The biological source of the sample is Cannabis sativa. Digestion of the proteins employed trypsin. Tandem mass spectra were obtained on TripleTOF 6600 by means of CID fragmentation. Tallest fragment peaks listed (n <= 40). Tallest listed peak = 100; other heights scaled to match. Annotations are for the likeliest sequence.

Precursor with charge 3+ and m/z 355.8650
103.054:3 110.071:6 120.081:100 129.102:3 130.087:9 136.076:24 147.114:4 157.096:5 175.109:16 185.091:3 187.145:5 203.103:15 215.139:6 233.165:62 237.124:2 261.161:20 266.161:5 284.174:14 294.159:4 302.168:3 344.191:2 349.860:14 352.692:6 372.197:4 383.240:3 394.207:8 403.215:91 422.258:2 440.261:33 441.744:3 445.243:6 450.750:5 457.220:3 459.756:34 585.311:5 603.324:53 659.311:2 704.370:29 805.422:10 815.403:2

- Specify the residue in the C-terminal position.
  The residue is lysine (K).

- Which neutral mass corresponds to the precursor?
  From (m/z − 1.00728) × 3 we get 1064.573 Da.

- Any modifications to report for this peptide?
  No, none.

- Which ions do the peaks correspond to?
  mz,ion
120.081,immonium F
403.215,y7^2+
233.165,a2
603.324,y5
459.756,y8^2+
440.261,y4
704.370,y6
136.076,immonium Y
261.161,b2
175.109,int. TT-CO
203.103,int. TT
284.174,y2
349.860,prec-H2O^3+
805.422,y7
130.087,y1-NH3
394.207,y7-H2O^2+
352.692,y6^2+
445.243,b4-H2O
215.139,int. LT
110.071,immonium H
157.096,int. GV
450.750,y8-H2O^2+
266.161,y2-H2O
187.145,int. LT-CO
147.114,y1
294.159,int. GVH
457.220,int. YGVH
129.102,y1-H2O
185.091,int. TT-H2O
383.240,y3
302.168,y5^2+
344.191,b3-H2O

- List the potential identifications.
  FLTTYGVHK
Chance of being right: 99%

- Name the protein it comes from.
  Uncharacterized protein (G4B88_002818, A0A7J6ECV9), residues 248 to 256 (other genes whose proteins hold it: 2).

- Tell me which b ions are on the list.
  b2.

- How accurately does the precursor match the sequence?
  Against the calculated m/z of 355.8624, the error is +7.2 ppm.

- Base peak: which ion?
  The ion at m/z 120.081 is immonium F, corresponding to the immonium ion of phenylalanine.